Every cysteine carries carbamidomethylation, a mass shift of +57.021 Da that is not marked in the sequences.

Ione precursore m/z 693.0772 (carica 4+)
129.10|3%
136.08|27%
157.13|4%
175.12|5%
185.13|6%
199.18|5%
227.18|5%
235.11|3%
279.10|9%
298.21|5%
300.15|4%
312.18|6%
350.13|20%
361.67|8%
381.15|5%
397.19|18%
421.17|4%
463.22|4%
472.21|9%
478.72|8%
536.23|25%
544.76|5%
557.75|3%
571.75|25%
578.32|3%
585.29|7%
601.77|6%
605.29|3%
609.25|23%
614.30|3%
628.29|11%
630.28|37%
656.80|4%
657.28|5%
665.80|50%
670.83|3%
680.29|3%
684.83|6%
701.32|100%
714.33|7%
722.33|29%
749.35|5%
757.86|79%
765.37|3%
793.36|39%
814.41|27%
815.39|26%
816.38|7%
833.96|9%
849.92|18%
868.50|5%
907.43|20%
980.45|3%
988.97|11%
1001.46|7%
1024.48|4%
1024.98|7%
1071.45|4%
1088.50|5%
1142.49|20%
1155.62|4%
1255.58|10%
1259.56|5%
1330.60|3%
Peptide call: GHDAPMIAYDALLAAGNSWTELCHR
Confidence in the match: 99%
Theoretical neutral mass: 2768.2799 Da
Mass error: -0.1 ppm
Bonds covered: 19 of 24
Neutral mass: 2768.280 Da
Matched peaks: 701.32 -> y(12)++ | 757.86 -> y(13)++ | 665.80 -> y(11)++ | 793.36 -> b(8) | 630.28 -> y(10)++ | 722.33 -> b(7) | 814.41 -> y(14)++ | 136.08 -> imm. Y | 536.23 -> b(10)++ | 571.75 -> b(11)++ | 609.25 -> b(6) | 907.43 -> y(16)++ | 1142.49 -> b(11) | 350.13 -> int AYD | 849.92 -> y(15)++ | 397.19 -> b(8)++ | 628.29 -> b(12)++ | 988.97 -> y(17)++ | 1255.58 -> b(12) | 279.10 -> int YD | 472.21 -> y(3) | 478.72 -> b(9)++ | 361.67 -> b(7)++ | 714.33 -> y(5) | 1001.46 -> y(7) | 585.29 -> y(4) | 1024.98 -> y(18)++ 13C | 601.77 -> y(9)++ | 684.83 -> b(13)++ | 185.13 -> int IA | 312.18 -> y(2) | 175.12 -> y(1) | 749.35 -> y(13)-NH3++ | 298.21 -> int ALL | 381.15 -> b(4) | 657.28 -> y(11)-NH3++ | 1259.56 -> y(10) | 227.18 -> int LL | 199.18 -> int LL-CO | 544.76 -> y(8)++ | 1088.50 -> y(8) | 1071.45 -> b(10) | 300.15 -> int DAL | 421.17 -> int AYDA | 157.13 -> int IA-CO | 656.80 -> y(11)-H2O++ | 463.22 -> int IAYD | 1024.48 -> y(18)++ | 235.11 -> int AY | 765.37 -> a(8) | 980.45 -> y(17)-NH3++ | 1330.60 -> y(11) | 605.29 -> y(16)+++

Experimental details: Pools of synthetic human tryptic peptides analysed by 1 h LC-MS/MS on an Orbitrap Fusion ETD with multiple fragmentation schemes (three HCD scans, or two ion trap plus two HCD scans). Conditions of this sample: run type: standard. The peptide ions were fragmented by HCD. Sample: chemically synthesised peptides.